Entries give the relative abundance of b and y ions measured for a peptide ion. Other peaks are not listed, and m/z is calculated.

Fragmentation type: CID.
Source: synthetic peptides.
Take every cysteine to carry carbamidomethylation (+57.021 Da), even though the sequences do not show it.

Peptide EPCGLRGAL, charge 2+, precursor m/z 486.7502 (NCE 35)
203.139 4 y2+
260.160 14 y3+
373.703 59 y7++
416.262 100 y4+
421.203 4 b8++
422.229 2 y8++
529.346 8 y5+
586.367 40 y6+
746.398 6 y7+
841.398 2 b8+

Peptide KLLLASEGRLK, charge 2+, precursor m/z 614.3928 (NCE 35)
242.186 4 b2+
260.197 3 y2+
345.201 4 y6++
355.270 11 b3+
380.719 3 y7++
416.298 1 y3+
437.261 5 y8++
468.354 22 b4+
473.319 21 y4+
484.798 14 b9++
493.803 29 y9++
539.392 20 b5+
541.340 17 b10++
550.345 100 y10++
602.362 10 y5+
626.424 2 b6+
689.394 42 y6+
755.466 10 b7+
760.431 63 y7+
873.515 40 y8+
968.589 7 b9+
986.599 31 y9+
1081.673 7 b10+
1099.683 15 y10+

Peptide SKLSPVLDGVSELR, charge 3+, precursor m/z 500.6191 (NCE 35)
175.119 17 y1+
216.134 11 b2+
252.642 13 y4++
257.155 5 b5++
288.203 100 y2+
302.177 13 y5++
306.689 6 b6++
329.218 8 b3+
330.687 13 y6++
363.231 56 b7++
388.201 36 y7++
416.250 48 b4+
417.246 65 y3+
420.745 48 b8++
444.743 44 y8++
449.256 29 b9++
494.277 10 y9++
504.278 32 y4+
513.303 3 b5+
542.306 44 b11++
542.803 73 y10++
586.320 5 y11++
603.346 30 y5+
606.827 46 b12++
612.372 51 b6+
642.862 13 y12++
660.367 48 y6+
663.369 29 b13++
725.456 29 b7+
775.394 40 y7+
840.483 14 b8+
888.479 5 y8+
897.504 19 b9+
996.572 5 b10+

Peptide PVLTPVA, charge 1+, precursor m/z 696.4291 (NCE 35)
197.128 4 b2+
286.176 25 y3+
310.213 14 b3+
387.224 18 y4+
411.260 100 b4+
500.308 4 y5+
508.313 6 b5+
607.381 32 b6+

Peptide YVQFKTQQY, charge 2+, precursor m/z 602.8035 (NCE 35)
182.081 12 y1+
263.139 44 b2+
310.140 19 y2+
391.198 51 b3+
407.708 1 y6++
438.198 9 y3+
448.237 4 b7++
471.738 89 y7++
512.267 100 b8++
521.272 18 y8++
538.266 32 b4+
539.246 23 y4+
666.361 15 b5+
667.341 35 y5+
767.409 6 b6+
814.409 74 y6+
895.467 38 b7+
942.468 83 y7+
1023.526 20 b8+
1041.536 2 y8+

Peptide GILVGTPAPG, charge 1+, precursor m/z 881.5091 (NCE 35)
341.182 35 y4+
383.265 6 b4+
440.287 2 b5+
442.230 8 y5+
499.251 16 y6+
541.334 44 b6+
598.320 17 y7+
638.387 5 b7+
709.424 100 b8+
711.404 21 y8+
806.477 11 b9+
824.488 8 y9+

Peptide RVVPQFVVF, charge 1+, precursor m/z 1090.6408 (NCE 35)
355.245 7 b3+
452.298 2 b4+
580.357 7 b5+
727.425 11 b6+
736.403 10 y6+
826.493 25 b7+
835.471 5 y7+
925.562 100 b8+

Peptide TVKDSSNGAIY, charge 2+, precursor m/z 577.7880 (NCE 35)
182.081 18 y1+
201.123 8 b2+
295.165 26 y2+
329.218 5 b3+
366.202 1 y3+
395.190 1 b8++
423.224 3 y4+
430.709 30 b9++
444.245 2 b4+
487.251 100 b10++
527.264 4 y10++
531.277 4 b5+
537.267 3 y5+
618.309 3 b6+
624.299 3 y6+
711.331 1 y7+
732.352 6 b7+
789.374 3 b8+
826.358 8 y8+
860.411 89 b9+
954.453 29 y9+
973.495 67 b10+